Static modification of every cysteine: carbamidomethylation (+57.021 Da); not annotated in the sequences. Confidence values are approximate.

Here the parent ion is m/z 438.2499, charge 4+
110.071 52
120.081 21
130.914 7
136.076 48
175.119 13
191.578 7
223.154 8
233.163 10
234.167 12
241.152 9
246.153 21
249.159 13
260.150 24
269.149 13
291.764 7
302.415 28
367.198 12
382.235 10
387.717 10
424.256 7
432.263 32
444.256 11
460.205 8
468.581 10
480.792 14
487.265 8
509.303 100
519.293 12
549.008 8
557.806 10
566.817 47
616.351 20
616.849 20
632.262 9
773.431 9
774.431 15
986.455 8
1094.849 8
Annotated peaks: y1 +R at 175.119, y7(2+) at 432.263, y8(2+) +P at 480.792, y9(2+) +G at 509.303, y10(2+) +D at 566.817, y11(2+) +V at 616.351, b2 +[Delta:H(2)C(2)]-LE at 269.149, b3 +L at 382.235, b4 +H at 519.293, b4(2+) at 260.150, b6(2+) +VD at 367.198, y10-H2O(2+) at 557.806, a2 at 241.152, imm H at 110.071, y11(2+) isotope at 616.849
Proposed peptide: [Delta:H(2)C(2)]-LELHVDGPPPRPQLR (confidence 85%)
Calculated mass: 1748.9686 Da | Mass error: +1.1 ppm | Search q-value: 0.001 | Source protein: Alpha-1B-glycoprotein (A1BG, P04217) | Residues: 392-406

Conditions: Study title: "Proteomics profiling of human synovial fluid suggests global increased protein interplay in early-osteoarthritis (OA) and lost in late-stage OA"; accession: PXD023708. Organism: Homo sapiens. Sample details: material: synovial fluid; clinical group: knee osteoarthritis. Digested with trypsin. Instrument = Q Exactive HF-X; fragmentation = HCD.